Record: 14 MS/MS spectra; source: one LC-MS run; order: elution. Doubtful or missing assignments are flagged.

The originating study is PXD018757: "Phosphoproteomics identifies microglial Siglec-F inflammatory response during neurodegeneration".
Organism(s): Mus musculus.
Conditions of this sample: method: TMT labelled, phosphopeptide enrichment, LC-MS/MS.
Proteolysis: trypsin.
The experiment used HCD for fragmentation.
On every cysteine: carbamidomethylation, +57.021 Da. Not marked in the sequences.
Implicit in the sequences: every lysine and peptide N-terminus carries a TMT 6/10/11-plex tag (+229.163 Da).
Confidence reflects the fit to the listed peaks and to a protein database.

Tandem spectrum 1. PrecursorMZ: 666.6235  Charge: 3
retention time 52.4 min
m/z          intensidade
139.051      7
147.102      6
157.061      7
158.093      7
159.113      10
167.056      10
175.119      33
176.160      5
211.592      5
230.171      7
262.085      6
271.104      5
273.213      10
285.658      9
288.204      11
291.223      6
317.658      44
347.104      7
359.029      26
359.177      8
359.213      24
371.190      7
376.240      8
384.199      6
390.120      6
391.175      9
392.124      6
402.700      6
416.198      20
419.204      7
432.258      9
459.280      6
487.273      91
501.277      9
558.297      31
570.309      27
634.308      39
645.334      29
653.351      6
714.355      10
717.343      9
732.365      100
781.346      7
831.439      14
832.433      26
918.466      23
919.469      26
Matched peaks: 175.12 y1 +R, 288.20 y2 +L, 432.26 y4 +GS, 359.21 b1 +E, 487.27 b2 +Q, 634.31 b3 +M(ox), 781.35 b4 +M(ox), 158.09 y1-NH3, 501.28 y5-H3PO4, 558.30 y6-H3PO4, 645.33 y7-H3PO4, 732.37 y8-H3PO4, 831.44 y9-H3PO4, 918.47 y10-H3PO4, 570.31 b3-CH4SO, 717.34 b4-CH4SO, 459.28 a2, 262.09 int M(ox)N, 230.17 cleaved tag, 919.47 y10-H3PO4 isotope
Match: EQM(ox)M(ox)NSSVSSGS(ph)GSLR - good; alternatively EQM(ox)M(ox)NSSVSSGSGS(ph)LR - speculative
Explained intensity: 64% | Taxon: Mus musculus

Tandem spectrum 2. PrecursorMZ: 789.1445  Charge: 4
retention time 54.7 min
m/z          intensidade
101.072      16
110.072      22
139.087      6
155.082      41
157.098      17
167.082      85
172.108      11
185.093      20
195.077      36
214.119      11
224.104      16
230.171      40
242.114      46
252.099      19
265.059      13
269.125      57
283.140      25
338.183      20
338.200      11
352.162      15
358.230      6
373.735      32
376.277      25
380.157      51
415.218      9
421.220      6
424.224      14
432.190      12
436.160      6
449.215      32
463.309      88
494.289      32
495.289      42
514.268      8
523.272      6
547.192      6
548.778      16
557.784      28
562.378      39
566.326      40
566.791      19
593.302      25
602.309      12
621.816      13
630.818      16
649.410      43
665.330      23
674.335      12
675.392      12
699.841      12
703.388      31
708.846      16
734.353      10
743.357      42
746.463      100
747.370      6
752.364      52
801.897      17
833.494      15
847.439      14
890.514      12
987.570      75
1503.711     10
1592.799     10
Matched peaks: 376.28 y1 +K, 463.31 y2 +S, 562.38 y3 +V, 649.41 y4 +S, 746.46 y5 +P, 373.74 y5^2, 833.49 y6 +S, 890.51 y7 +G, 987.57 y8 +P, 494.29 y8^2, 699.84 y27^4, 358.23 b2 +GA, 495.29 b3 +H, 566.33 b4 +A, 703.39 b5 +H, 847.44 b7 +SG, 424.22 b7^2, 523.27 b9^2 +PT, 566.79 b10^2 +S, 602.31 b11^2 +A, 630.82 b12^2 +G, 674.34 b13^2 +S, 415.22 b7-H2O^2, 514.27 b9-H2O^2, 557.78 b10-H2O^2, 593.30 b11-H2O^2, 621.82 b12-H2O^2, 665.33 b13-H2O^2, 708.85 b14-H3PO4^2, 1503.71 b15-H3PO4, 752.36 b15-H3PO4^2, 801.90 b16-H3PO4^2, 675.39 a5, 155.08 int GP, 157.10 int PS-CO, 167.08 int PS-H2O, 185.09 int PS, 224.10 int SGP-H2O, 242.11 int SGP, 283.14 int PGQ, 101.07 immonium Q, 110.07 immonium H, 230.17 cleaved tag
Match: GAHAHSGPTSAGSS(ph)SVPSPGQPGSPSVSK - speculative; alternatively GAHAHSGPTS(ph)AGSSSVPSPGQPGSPSVSK - speculative; alternatively GAHAHSGPT(ph)SAGSSSVPSPGQPGSPSVSK - speculative; alternatively GAHAHSGPTSAGS(ph)SSVPSPGQPGSPSVSK - speculative
Taxon: Mus musculus

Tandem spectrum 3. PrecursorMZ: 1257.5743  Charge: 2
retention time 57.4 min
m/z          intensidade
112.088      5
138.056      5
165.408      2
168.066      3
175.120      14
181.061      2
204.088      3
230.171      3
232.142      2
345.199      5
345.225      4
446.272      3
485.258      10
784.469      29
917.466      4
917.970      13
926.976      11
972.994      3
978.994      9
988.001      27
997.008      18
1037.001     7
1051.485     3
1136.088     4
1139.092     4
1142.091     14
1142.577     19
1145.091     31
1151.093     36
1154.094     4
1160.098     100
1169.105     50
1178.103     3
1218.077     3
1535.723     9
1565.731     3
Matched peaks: 175.12 y1 +R, 232.14 y2 +G, 345.23 y3 +L, 446.27 y4 +T, 784.47 y8, 345.20 b1 +D, 917.47 y19-H3PO4^2, 485.26 b3-H3PO4, 112.09 immonium R-NH3, 230.17 cleaved tag
Match: DAS(ph)PGRGSHSQSSS(ph)PGALTLGR - tentative; alternatively DAS(ph)PGRGSHSQS(ph)SSPGALTLGR - speculative; alternatively DAS(ph)PGRGSHSQSS(ph)SPGALTLGR - speculative; alternatively DAS(ph)PGRGSHS(ph)QSSSPGALTLGR - speculative

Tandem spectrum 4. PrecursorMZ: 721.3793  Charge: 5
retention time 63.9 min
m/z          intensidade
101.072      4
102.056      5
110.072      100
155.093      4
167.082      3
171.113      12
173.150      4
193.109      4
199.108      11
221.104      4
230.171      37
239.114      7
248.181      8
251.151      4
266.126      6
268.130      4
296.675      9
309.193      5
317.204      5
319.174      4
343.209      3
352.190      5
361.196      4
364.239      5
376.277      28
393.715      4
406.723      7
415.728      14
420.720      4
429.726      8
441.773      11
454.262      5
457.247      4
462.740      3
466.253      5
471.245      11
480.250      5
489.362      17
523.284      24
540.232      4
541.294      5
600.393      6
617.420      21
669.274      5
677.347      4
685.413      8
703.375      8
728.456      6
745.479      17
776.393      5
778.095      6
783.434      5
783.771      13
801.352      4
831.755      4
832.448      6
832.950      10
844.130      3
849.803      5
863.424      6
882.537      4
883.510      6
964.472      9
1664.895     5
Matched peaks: 376.28 y1 +K, 489.36 y2 +I, 617.42 y3 +Q, 745.48 y4 +Q, 882.54 y5 +H, 441.77 y5^2, 832.45 y12^2, 783.43 y16^3, 317.20 b1 +S, 454.26 b2 +H, 600.39 y3-NH3, 728.46 y4-NH3, 523.28 b3-H3PO4, 801.35 b5-H2O, 361.20 b5-H3PO4^2, 429.73 b6-H3PO4^2, 480.25 b7-H3PO4^2, 171.11 int PT-CO, 199.11 int PT, 221.10 int TH-H2O, 239.11 int TH, 251.15 int LH, 266.13 int HQ, 540.23 int PPTED, 669.27 int PPTEDE, 685.41 int PETK, 883.51 int PTPETK, 101.07 immonium Q, 102.06 immonium E, 110.07 immonium H, 230.17 cleaved tag, 783.77 y16^3 isotope, 832.95 y12^2 isotope
Match: SHS(ph)PTHTPTPETKPPTEDELHQQIK - fair; alternatively SHSPT(ph)HTPTPETKPPTEDELHQQIK - speculative
Taxon: Mus musculus

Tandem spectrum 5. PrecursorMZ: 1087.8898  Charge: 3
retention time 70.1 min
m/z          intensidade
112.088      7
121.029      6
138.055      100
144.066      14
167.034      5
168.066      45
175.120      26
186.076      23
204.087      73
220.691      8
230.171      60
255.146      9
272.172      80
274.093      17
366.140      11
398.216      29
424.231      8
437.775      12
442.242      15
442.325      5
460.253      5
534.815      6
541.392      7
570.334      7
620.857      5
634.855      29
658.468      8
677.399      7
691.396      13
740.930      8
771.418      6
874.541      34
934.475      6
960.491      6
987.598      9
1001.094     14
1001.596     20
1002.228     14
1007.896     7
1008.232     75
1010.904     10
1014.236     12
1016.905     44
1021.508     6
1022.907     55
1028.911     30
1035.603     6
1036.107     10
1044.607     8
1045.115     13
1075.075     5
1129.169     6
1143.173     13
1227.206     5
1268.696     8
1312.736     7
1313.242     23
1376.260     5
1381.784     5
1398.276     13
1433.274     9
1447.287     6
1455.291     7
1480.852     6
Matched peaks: 175.12 y1 +R, 272.17 y2 +P, 658.47 b2 +AK, 874.54 b4 +TD, 437.78 b4^2, 534.82 b6^2 +HG, 570.33 b7^2 +A, 1268.70 b8 +E, 634.86 b8^2, 1381.78 b9 +I, 691.40 b9^2, 1480.85 b10 +V, 740.93 b10^2, 1001.09 b12^2 +YK, 1044.61 b13^2 +S, 255.15 y2-NH3, 442.24 y4-H3PO4, 1035.60 b13-H2O^2, 1312.74 b19-H3PO4^2, 366.14 int VVS(ph), 112.09 immonium R-NH3, 230.17 cleaved tag, 1001.60 b12^2 isotope, 1036.11 b13-H2O^2 isotope, 1045.12 b13^2 isotope
Match: AKTDHGAEIVYKSPVVS(ph)GDTS(ph)PR - tentative; alternatively AKTDHGAEIVYKS(ph)PVVSGDTS(ph)PR - speculative
Taxon: Mus musculus

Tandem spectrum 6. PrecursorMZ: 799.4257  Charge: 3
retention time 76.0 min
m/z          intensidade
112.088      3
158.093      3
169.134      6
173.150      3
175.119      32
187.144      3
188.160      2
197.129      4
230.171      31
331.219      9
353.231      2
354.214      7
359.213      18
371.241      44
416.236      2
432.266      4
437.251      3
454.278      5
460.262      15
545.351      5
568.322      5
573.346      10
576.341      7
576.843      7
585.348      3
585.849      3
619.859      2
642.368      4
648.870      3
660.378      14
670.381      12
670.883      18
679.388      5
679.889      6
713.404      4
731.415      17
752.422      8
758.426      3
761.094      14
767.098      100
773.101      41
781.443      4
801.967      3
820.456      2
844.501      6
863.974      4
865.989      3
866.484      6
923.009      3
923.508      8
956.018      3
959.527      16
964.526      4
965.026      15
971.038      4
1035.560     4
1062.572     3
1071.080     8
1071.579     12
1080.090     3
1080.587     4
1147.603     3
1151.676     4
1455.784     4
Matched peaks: 175.12 y1 +R, 371.24 y3 +PV, 359.21 b1 +E, 460.26 b2 +T, 573.35 b3 +I, 660.38 b4 +S, 731.42 b5 +A, 844.50 b6 +I, 959.53 b7 +D, 1147.60 b9 +TS, 865.99 b12^2 +PKE, 923.01 b13^2 +N, 158.09 y1-NH3, 353.23 y3-H2O, 354.21 y3-NH3, 454.28 y4-H3PO4, 568.32 y5-H3PO4, 1151.68 y8-H3PO4, 576.34 y8-H3PO4^2, 619.86 y9-H3PO4^2, 670.38 y10-H3PO4^2, 642.37 b4-H2O, 713.40 b5-H2O, 964.53 b14-H3PO4^2, 331.22 a1, 432.27 a2, 545.35 a3, 169.13 int PV-CO, 197.13 int PV, 112.09 immonium R-NH3, 230.17 cleaved tag, 576.84 y8-H3PO4^2 isotope, 670.88 y10-H3PO4^2 isotope, 866.48 b12^2 isotope
Match: ETISAIDTSPKENT(ph)PVR - firm
Explained intensity: 55% | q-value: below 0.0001 | Taxon: Mus musculus

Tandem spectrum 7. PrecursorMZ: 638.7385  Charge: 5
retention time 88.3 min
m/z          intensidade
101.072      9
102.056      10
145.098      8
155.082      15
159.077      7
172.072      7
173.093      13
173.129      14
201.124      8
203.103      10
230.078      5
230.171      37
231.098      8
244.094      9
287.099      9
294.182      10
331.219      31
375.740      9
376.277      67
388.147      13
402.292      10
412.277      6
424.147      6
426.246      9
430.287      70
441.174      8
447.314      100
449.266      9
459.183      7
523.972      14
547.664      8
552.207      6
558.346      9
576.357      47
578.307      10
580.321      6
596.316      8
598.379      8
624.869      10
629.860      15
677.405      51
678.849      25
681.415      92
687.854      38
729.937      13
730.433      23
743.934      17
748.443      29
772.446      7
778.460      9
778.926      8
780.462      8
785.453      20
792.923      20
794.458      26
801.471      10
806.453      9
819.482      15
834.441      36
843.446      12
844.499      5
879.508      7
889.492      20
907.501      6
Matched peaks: 376.28 y1 +K, 447.31 y2 +A, 576.36 y3 +E, 677.41 y4 +T, 748.44 y5 +A, 819.48 y6 +A, 331.22 b1 +T, 430.29 b2 +V, 598.38 b4 +PA, 687.85 b11^2, 792.92 b13^2 +PL, 843.45 b14^2 +T, 558.35 y3-H2O, 730.43 y5-H2O, 801.47 y6-H2O, 412.28 b2-H2O, 681.42 b5-H3PO4, 678.85 b11-H2O^2, 743.93 b13-H3PO4^2, 794.46 b14-H3PO4^2, 834.44 b14-H2O^2, 879.51 b16-H3PO4^2, 402.29 a2, 145.10 int AT-CO, 155.08 int AT-H2O, 159.08 int TG, 172.07 int GN, 173.09 int AT, 173.13 int TV-CO, 201.12 int TV, 203.10 int TE-CO, 230.08 int ND, 231.10 int TE, 244.09 int DQ, 287.10 int GND, 388.15 int TGND, 596.32 int PPRTGS, 101.07 immonium Q, 102.06 immonium E, 230.17 cleaved tag
Match: TVPAT(ph)PPRTGSPLTVATGNDQAATEAK - good; alternatively TVPATPPRTGS(ph)PLTVATGNDQAATEAK - speculative
Explained intensity: 80% | Taxon: Mus musculus

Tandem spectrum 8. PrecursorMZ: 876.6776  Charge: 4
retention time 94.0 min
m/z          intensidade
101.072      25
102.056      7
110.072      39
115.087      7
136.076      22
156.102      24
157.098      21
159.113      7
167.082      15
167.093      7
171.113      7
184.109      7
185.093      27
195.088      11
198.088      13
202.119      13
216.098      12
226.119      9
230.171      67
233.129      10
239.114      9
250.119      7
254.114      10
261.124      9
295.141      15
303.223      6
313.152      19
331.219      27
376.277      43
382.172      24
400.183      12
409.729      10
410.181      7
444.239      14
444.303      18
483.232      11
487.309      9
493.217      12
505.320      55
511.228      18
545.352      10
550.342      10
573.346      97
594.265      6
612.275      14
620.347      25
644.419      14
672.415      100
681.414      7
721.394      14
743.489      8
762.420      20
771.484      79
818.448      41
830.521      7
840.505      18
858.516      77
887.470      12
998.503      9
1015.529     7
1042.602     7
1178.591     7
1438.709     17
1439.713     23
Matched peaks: 376.28 y1 +K, 505.32 y2 +E, 620.35 y3 +D, 721.39 y4 +T, 818.45 y5 +P, 409.73 y5^2, 331.22 b1 +T, 444.30 b2 +L, 573.35 b3 +E, 672.42 b4 +V, 771.48 b5 +V, 858.52 b6 +S, 1042.60 b8 +PS, 487.31 y2-H2O, 887.47 y6-H3PO4, 444.24 y6-H3PO4^2, 1015.53 y7-H3PO4, 1178.59 y8-H3PO4, 1438.71 y10-H3PO4, 840.51 b6-H2O, 303.22 a1, 545.35 a3, 644.42 a4, 743.49 a5, 830.52 a6, 157.10 int SP-CO, 167.08 int SP-H2O, 167.09 int GH-CO, 185.09 int SP, 195.09 int GH, 198.09 int SQ-H2O, 216.10 int SQ, 233.13 int PY-CO, 239.11 int HT, 261.12 int PY, 295.14 int PSQ-H2O, 313.15 int PSQ, 400.18 int SPSQ, 101.07 immonium Q, 102.06 immonium E, 110.07 immonium H, 136.08 immonium Y, 230.17 cleaved tag, 1439.71 y10-H3PO4 isotope
Match: TLEVVSPSQSVTGSAGHTPYYQS(ph)PTDEK - firm
Explained intensity: 83% | Taxon: Mus musculus

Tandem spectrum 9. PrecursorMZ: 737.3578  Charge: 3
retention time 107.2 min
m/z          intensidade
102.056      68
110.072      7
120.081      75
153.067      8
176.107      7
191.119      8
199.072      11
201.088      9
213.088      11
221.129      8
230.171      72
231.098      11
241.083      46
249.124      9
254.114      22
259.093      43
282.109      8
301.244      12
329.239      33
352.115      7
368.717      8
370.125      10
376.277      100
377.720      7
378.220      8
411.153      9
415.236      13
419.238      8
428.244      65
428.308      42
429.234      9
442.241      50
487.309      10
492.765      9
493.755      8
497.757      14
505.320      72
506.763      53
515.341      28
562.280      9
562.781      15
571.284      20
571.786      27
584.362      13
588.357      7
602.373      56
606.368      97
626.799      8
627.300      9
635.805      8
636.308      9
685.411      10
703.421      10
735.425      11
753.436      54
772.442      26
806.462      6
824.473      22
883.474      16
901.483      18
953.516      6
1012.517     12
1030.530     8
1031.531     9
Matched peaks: 376.28 y1 +K, 505.32 y2 +E, 606.37 y3 +T, 753.44 y4 +F, 824.47 y5 +A, 953.52 y6 +E, 329.24 b1 +V, 428.31 b2 +V, 515.34 b3 +S, 602.37 b4 +S, 703.42 b5 +T, 487.31 y2-H2O, 588.36 y3-H2O, 735.43 y4-H2O, 806.46 y5-H2O, 584.36 b4-H2O, 685.41 b5-H2O, 772.44 b6-H3PO4, 901.48 b7-H3PO4, 1030.53 b8-H3PO4, 301.24 a1, 201.09 int EA, 213.09 int TE-H2O, 221.13 int FT-CO, 231.10 int TE, 241.08 int EE-H2O, 249.12 int FT, 259.09 int EE, 102.06 immonium E, 120.08 immonium F, 230.17 cleaved tag, 1031.53 b8-H3PO4 isotope
Match: VVSSTS(ph)EEEEAFTEK - good
Explained intensity: 67% | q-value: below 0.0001 | Taxon: Mus musculus

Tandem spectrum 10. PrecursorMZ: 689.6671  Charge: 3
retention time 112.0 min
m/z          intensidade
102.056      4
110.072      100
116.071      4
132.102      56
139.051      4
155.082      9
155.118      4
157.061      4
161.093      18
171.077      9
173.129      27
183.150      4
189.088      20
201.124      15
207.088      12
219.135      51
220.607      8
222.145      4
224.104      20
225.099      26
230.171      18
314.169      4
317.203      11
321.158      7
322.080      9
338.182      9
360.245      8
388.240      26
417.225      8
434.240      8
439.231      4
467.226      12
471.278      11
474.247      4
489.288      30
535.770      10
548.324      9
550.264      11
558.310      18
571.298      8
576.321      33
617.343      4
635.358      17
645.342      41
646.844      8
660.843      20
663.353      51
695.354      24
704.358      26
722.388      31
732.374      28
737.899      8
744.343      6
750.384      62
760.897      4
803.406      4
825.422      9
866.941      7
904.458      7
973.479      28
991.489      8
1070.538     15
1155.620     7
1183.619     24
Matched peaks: 132.10 y1 +L, 219.14 y2 +S, 317.20 b1 +S, 388.24 b2 +A, 489.29 b3 +T, 576.32 b4 +S, 663.35 b5 +S, 750.38 b6 +S, 904.46 b8 +PG, 201.12 y2-H2O, 471.28 b3-H2O, 558.31 b4-H2O, 645.34 b5-H2O, 732.37 b6-H2O, 973.48 b9-H3PO4, 1070.54 b10-H3PO4, 1183.62 b11-H3PO4, 660.84 b12-H3PO4^2, 704.36 b13-H3PO4^2, 744.34 b13-H2O^2, 760.90 b14-H3PO4^2, 825.42 b15-H3PO4^2, 360.25 a2, 548.32 a4, 635.36 a5, 722.39 a6, 155.08 int PG, 161.09 int TS-CO, 171.08 int TS-H2O, 189.09 int TS, 207.09 int HS-H2O, 225.10 int HS, 322.08 int PGS(ph), 338.18 int IHS, 467.23 int HSLE, 102.06 immonium E, 110.07 immonium H, 230.17 cleaved tag
Match: SATSSSPGS(ph)PIHSLETSL - good
Explained intensity: 81%

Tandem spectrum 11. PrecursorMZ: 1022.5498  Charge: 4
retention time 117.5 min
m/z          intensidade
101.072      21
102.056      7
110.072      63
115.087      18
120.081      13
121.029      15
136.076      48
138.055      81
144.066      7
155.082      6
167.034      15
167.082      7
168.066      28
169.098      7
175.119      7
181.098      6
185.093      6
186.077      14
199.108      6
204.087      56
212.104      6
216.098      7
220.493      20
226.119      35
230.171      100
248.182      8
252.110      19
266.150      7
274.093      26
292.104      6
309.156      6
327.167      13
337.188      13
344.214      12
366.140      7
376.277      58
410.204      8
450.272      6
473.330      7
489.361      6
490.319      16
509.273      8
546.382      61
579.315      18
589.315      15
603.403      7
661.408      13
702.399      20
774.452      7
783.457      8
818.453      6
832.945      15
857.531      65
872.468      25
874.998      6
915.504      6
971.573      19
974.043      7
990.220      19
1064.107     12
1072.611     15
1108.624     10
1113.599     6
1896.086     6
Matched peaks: 376.28 y1 +K, 489.36 y2 +I, 546.38 y3 +G, 661.41 y4 +D, 857.53 y6 +PV, 971.57 y7 +N, 1108.62 y8 +H, 344.21 b1 +N, 589.32 b4 +SSA, 702.40 b5 +I, 872.47 b7-H3PO4, 266.15 int PPA, 309.16 int PQT-H2O, 327.17 int PQT, 337.19 int PPAA, 450.27 int PPAAL, 579.32 int PPAALE, 101.07 immonium Q, 102.06 immonium E, 110.07 immonium H, 230.17 cleaved tag
Match: NSSAITS(ph)PKGS(ph)LPPAALEPQTTVIHNPVDGIK - speculative; alternatively NSSAITS(ph)PKGSLPPAALEPQT(ph)TVIHNPVDGIK - speculative; alternatively NSSAITS(ph)PKGSLPPAALEPQTT(ph)VIHNPVDGIK - speculative; alternatively NSSAIT(ph)SPKGS(ph)LPPAALEPQTTVIHNPVDGIK - speculative

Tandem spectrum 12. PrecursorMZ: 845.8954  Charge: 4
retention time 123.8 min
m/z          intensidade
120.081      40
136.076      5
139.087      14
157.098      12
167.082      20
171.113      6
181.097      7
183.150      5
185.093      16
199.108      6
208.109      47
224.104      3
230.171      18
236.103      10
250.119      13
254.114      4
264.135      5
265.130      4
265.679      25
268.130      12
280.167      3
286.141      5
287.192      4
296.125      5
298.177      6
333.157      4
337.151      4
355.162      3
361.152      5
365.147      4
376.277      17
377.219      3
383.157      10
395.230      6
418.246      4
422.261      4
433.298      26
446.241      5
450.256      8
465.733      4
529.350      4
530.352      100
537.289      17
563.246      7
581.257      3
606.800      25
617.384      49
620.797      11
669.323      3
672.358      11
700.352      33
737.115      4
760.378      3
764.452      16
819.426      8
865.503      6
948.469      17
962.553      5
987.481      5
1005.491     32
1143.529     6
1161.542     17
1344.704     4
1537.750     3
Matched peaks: 376.28 y1 +K, 433.30 y2 +G, 530.35 y3 +P, 265.68 y3^2, 617.38 y4 +S, 764.45 y5 +F, 865.50 y6 +T, 962.55 y7 +P, 287.19 b1 +G, 450.26 b2 +Y, 537.29 b3 +S, 700.35 b4 +Y, 948.47 b6 +FT, 1005.49 b7 +G, 620.80 y9-H2O^2, 1344.70 y11-H3PO4, 987.48 b7-H2O, 1161.54 b9-H3PO4, 422.26 a2, 672.36 a4, 157.10 int SP-CO, 167.08 int SP-H2O, 171.11 int TP-CO, 181.10 int TP-H2O, 185.09 int SP, 199.11 int TP, 268.13 int PST-H2O, 280.17 int PLS-H2O, 286.14 int PST, 298.18 int PLS, 395.23 int PPLS, 120.08 immonium F, 136.08 immonium Y, 230.17 cleaved tag
Match: GYSYFTGSS(ph)PPLSPSTPSES(ph)PTFSPGK - speculative; alternatively GYSYFTGSS(ph)PPLS(ph)PSTPSESPTFSPGK - speculative; alternatively GYSYFTGSS(ph)PPLSPST(ph)PSESPTFSPGK - speculative; alternatively GYSYFTGSSPPLS(ph)PSTPSES(ph)PTFSPGK - speculative

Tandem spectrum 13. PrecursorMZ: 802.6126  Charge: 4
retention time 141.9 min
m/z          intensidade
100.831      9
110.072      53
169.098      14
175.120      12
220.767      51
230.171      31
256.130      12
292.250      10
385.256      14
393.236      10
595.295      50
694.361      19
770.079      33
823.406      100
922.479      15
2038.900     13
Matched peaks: 175.12 y1 +R, 385.26 y3 +PL, 393.24 b1 +Y, 595.30 b3 +SD, 694.36 b4 +V, 823.41 b5 +E, 922.48 b6 +V, 169.10 int PA, 256.13 int PAS, 110.07 immonium H, 230.17 cleaved tag
Match: YSDVEVPASVTGHSFASDGDSGTCS(ph)PLR - tentative; alternatively YSDVEVPASVTGHSFASDGDS(ph)GTCSPLR - speculative; alternatively YSDVEVPASVTGHSFASDGDSGT(ph)CSPLR - speculative; alternatively YSDVEVPASVTGHSFAS(ph)DGDSGTCSPLR - speculative

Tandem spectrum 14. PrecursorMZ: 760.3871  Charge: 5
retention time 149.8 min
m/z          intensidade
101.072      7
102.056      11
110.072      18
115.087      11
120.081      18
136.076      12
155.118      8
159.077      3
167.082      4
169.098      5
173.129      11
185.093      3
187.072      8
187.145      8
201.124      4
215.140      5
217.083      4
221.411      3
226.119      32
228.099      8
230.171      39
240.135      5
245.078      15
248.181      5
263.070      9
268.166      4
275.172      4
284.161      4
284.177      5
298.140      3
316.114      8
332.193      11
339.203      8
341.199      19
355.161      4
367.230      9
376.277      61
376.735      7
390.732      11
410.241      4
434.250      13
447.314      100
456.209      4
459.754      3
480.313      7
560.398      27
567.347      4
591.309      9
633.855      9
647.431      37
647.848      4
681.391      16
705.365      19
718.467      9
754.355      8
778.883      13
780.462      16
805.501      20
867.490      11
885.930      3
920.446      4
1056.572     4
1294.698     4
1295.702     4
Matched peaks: 376.28 y1 +K, 447.31 y2 +A, 560.40 y3 +L, 647.43 y4 +S, 718.47 y5 +A, 805.50 y6 +S, 367.23 b1 +H, 480.31 b2 +L, 567.35 b3 +S, 284.18 b3^2, 681.39 b4 +N, 341.20 b4^2, 780.46 b5 +V, 390.73 b5^2, 867.49 b6 +S, 434.25 b6^2, 754.36 b12^2, 275.17 b3-H2O^2, 332.19 b4-H2O^2, 591.31 b10-H3PO4^2, 1294.70 b11-H3PO4, 647.85 b11-H3PO4^2, 705.37 b12-H3PO4^2, 778.88 b13-H3PO4^2, 885.93 b15-H3PO4^2, 159.08 int TG, 167.08 int SP-H2O, 173.13 int LS-CO, 185.09 int SP, 187.07 int AD, 187.15 int TL-CO, 201.12 int LS, 215.14 int TL, 217.08 int DE-CO, 226.12 int PQ, 245.08 int DE, 263.07 int DM(ox), 316.11 int ADE, 339.20 int PQL, 410.24 int PQLA, 101.07 immonium Q, 102.06 immonium E, 110.07 immonium H, 230.17 cleaved tag, 1295.70 b11-H3PO4 isotope
Match: HLSNVSS(ph)TGSIDM(ox)VDSPQLATLADEVSASLAK - speculative; alternatively HLSNVSST(ph)GSIDM(ox)VDSPQLATLADEVSASLAK - speculative; alternatively HLSNVSSTGS(ph)IDM(ox)VDSPQLATLADEVSASLAK - speculative
Taxon: Mus musculus